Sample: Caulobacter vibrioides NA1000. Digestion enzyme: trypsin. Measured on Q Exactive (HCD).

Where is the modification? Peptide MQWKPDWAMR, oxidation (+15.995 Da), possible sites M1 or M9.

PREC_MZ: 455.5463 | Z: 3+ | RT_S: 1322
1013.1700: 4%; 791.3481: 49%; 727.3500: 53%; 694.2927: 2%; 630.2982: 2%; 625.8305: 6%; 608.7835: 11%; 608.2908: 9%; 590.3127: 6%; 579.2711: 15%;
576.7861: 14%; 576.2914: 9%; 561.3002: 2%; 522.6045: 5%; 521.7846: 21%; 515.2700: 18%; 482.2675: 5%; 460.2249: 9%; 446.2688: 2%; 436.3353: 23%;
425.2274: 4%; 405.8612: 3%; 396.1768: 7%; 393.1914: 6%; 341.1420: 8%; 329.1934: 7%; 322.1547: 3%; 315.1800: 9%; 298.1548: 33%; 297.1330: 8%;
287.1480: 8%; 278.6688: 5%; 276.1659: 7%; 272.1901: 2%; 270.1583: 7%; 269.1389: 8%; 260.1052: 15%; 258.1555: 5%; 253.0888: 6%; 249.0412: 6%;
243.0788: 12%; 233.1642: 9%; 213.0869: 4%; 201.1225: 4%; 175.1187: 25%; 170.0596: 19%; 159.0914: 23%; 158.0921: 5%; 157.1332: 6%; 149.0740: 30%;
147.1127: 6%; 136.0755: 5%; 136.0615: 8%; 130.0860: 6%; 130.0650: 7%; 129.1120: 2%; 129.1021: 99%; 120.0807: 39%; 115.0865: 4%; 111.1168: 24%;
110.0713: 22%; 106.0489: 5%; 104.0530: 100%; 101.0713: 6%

What is seen for b2 at 260.1052, y4 at 579.2711 and y6 at 791.3481 fits M9 and does not fit M1. It sits on M9: MQWKPDWAM(ox)R.

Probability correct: 99%
Peak identities: 101.0713 = imm(Q); 104.0530 = imm(M); 129.1120 = imm(R); 158.0921 = y1-17; 159.0914 = imm(W); 175.1187 = y1; 243.0788 = b2-17; 258.1555 = y2-64; 260.1052 = b2; 322.1547 = y2; 329.1934 = y3-64; 393.1914 = y3; 396.1768 = y6^2; 460.2249 = y7^2; 515.2700 = y4-64; 579.2711 = y4; 608.2908 = y9-18^2; 608.7835 = y9-17^2; 630.2982 = y5-64; 694.2927 = y5; 727.3500 = y6-64; 791.3481 = y6